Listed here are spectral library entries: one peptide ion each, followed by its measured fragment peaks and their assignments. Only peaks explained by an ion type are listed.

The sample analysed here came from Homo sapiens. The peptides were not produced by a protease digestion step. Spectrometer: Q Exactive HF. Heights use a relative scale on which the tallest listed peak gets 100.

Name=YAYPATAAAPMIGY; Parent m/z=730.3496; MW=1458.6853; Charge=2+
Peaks
104.053 / 8 imm. M
136.076 / 100 imm. Y
182.082 / 45 y_1
235.108 / 15 b_2
239.103 / 32 y_2
252.135 / 6 internal PAT-H2O
270.145 / 12 internal PAT
352.187 / 10 y_3
398.171 / 4 b_3
412.220 / 11 internal PATAA
483.257 / 18 internal PATAAA
580.280 / 27 y_5
651.314 / 11 y_6
809.380 / 18 b_8
862.416 / 5 b_9-H2O
880.420 / 39 b_9
1108.512 / 11 b_11
//
Estimated probability: 0.99